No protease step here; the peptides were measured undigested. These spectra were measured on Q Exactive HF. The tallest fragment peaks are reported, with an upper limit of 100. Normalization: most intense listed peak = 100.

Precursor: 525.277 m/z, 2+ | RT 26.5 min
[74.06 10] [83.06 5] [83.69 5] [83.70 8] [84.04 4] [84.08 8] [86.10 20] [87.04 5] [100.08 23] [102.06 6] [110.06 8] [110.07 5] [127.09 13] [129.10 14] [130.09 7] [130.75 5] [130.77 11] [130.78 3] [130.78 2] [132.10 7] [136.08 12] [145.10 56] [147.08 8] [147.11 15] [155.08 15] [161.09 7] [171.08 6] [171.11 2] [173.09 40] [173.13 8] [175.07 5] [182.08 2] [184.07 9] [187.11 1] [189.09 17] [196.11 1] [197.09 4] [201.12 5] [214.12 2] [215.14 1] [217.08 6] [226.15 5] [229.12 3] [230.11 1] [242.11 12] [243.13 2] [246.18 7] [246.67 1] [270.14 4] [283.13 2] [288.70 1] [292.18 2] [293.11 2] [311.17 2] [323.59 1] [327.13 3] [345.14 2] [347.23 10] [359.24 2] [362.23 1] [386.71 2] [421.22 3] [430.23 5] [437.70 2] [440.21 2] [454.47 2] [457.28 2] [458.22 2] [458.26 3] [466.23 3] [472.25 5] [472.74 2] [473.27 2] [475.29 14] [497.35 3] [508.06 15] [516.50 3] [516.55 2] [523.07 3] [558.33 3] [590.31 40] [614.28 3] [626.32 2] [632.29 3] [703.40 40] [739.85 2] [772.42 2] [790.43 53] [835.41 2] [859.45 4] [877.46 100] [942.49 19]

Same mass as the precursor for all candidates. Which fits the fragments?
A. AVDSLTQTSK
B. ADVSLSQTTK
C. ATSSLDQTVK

Candidate C. b and y ions that find a matching peak: 2 for A, 1 for B and 9 for C.

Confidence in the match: 99%
Peaks accounted for: 147.11 (y1); 246.18 (y2); 347.23 (y3); 475.29 (y4); 590.31 (y5); 703.40 (y6); 790.43 (y7); 877.46 (y8); 173.09 (b2); 129.10 (y1-H2O); 130.09 (y1-NH3); 457.28 (y4-H2O); 458.26 (y4-NH3); 772.42 (y7-H2O); 386.71 (y7-H2O²⁺); 859.45 (y8-H2O); 430.23 (y8-H2O²⁺); 155.08 (b2-H2O); 242.11 (b3-H2O); 145.10 (a2); 147.08 (internal-SS-CO); 161.09 (internal-TS-CO); 171.08 (internal-TS-H2O); 173.13 (internal-SL-CO); 175.07 (internal-SS); 189.09 (internal-TS); 201.12 (internal-SL); 229.12 (internal-LD); 230.11 (internal-QT); 327.13 (internal-DQT-H2O); 345.14 (internal-DQT); 458.22 (internal-LDQT); 74.06 (imm T); 84.04 (imm Q-NH3); 84.08 (imm K-NH3); 86.10 (imm L/I)